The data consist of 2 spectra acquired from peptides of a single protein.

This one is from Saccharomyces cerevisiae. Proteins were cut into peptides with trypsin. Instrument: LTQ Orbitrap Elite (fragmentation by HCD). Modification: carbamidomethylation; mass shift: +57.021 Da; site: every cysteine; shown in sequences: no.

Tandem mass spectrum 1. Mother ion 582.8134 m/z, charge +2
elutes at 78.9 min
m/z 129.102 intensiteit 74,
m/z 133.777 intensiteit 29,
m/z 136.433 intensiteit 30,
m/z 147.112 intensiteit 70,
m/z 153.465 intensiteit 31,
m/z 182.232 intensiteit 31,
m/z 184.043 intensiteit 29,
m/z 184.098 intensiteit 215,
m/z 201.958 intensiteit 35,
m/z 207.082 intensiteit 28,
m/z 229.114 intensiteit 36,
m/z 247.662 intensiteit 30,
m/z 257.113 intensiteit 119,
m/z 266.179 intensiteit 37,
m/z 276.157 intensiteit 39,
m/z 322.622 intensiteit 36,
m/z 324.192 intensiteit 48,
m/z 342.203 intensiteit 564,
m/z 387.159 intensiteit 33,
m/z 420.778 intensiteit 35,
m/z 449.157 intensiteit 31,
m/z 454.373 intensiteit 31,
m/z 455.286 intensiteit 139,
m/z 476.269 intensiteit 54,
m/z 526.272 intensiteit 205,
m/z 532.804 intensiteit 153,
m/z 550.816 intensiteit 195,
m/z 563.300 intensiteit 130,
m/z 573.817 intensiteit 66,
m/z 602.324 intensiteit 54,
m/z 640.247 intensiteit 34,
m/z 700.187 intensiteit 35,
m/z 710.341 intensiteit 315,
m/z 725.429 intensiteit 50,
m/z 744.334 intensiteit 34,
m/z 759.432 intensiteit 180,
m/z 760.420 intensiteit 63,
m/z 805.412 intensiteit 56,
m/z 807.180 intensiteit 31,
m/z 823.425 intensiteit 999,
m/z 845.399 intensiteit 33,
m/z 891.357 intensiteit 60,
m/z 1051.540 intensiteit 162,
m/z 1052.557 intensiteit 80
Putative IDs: {"LK(+100.02)IM(+15.99)SSIEK": "near certain, 99%"}
Interpreted peaks: 129.10 -> y1-H2O | 147.11 -> y1 | 276.16 -> y2 | 324.19 -> b2-H2O | 342.20 -> b2 | 455.29 -> b3 | 476.27 -> y4 | 526.27 -> y8²⁺ | 550.82 -> prec-CH4SO²⁺ | 563.30 -> y5 | 573.82 -> prec-H2O²⁺ | 602.32 -> b4 | 710.34 -> y6 | 759.43 -> y7-CH4SO | 805.41 -> y7-H2O | 823.43 -> y7 | 1051.54 -> y8

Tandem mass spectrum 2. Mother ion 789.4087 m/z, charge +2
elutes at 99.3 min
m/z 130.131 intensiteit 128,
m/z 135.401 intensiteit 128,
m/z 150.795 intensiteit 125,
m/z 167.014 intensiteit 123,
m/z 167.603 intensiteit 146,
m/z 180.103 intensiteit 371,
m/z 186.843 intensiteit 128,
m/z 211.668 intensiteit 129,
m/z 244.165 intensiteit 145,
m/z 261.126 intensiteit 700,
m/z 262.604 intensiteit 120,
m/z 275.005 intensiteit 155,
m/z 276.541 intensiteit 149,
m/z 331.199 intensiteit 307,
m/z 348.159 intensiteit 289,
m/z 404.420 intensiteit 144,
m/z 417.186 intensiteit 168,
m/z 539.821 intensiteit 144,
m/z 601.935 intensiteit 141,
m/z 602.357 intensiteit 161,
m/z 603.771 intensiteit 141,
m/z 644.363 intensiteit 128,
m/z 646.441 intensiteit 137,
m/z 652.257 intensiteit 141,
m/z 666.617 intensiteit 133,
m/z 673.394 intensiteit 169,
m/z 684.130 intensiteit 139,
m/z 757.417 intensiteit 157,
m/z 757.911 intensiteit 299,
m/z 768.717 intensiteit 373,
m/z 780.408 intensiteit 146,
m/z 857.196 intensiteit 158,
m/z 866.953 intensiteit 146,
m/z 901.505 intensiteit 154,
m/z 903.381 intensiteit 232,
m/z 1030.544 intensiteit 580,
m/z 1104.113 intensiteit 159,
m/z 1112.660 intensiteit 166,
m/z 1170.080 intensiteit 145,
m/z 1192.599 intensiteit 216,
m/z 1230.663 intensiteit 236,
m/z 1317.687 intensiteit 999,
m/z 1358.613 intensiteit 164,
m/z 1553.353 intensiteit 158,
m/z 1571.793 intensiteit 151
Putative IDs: {"IM(+15.99)SSIEK(+100.02)AASLSPK": "near certain, 99%"}
Interpreted peaks: 244.17 -> y2 | 261.13 -> b2 | 331.20 -> y3 | 348.16 -> b3 | 417.19 -> b4-H2O | 602.36 -> y6 | 673.39 -> y7 | 780.41 -> prec-H2O²⁺ | 901.51 -> y8 | 1030.54 -> y9 | 1230.66 -> y11 | 1317.69 -> y12

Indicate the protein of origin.
External NADH-ubiquinone oxidoreductase 1, mitochondrial (NDE1, P40215).

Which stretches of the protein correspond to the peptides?
LKIMSSIEK (252-260), IMSSIEKAASLSPK (254-267).

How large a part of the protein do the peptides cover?
16 of its 560 residues (3%).